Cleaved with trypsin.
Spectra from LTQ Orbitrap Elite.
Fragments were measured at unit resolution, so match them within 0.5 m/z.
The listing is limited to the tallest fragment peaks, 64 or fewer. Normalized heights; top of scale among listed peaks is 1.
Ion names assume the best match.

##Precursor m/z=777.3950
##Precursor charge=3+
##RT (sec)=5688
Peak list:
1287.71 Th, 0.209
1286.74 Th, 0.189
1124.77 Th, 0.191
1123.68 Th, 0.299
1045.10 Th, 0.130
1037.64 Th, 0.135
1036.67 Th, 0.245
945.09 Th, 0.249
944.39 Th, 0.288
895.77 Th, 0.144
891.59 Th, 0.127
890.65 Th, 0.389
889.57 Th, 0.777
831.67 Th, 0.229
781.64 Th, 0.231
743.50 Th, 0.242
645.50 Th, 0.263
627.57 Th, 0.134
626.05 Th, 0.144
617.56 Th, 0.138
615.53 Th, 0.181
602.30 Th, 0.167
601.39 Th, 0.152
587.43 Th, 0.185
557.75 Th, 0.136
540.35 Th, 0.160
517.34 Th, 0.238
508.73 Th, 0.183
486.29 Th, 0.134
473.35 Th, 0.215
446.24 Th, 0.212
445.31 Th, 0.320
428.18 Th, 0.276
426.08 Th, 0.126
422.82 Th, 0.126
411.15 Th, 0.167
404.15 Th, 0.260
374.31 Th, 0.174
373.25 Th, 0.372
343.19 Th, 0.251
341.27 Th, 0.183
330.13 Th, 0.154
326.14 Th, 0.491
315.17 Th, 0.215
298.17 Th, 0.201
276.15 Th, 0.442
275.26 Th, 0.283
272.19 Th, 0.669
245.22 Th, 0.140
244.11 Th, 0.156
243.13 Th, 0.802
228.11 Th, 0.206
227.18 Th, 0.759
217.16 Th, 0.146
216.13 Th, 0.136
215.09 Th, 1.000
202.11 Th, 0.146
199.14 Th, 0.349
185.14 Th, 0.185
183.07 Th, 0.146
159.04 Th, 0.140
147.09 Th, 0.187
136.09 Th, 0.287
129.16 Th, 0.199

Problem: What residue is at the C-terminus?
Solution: K, lysine.

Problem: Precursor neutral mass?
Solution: 2329.163 Da, where the mass equals 3 times (m/z − 1.00728).

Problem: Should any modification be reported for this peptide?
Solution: Nope.

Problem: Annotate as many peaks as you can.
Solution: 129.16 -> y1-H2O; 136.09 -> imm Y; 147.09 -> y1; 215.09 -> a2; 243.13 -> b2; 275.26 -> y3; 330.13 -> b3; 404.15 -> y4; 445.31 -> y8(2+); 517.34 -> y5; 645.50 -> y6; 781.64 -> y13(2+); 889.57 -> y8; 890.65 -> y8 13C; 895.77 -> y15(2+); 1036.67 -> y9; 1037.64 -> y9 13C; 1123.68 -> y10; 1124.77 -> y10 13C; 1286.74 -> y11

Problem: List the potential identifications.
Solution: LESNPEVFQYSFPFKIEGAK
How sure: confident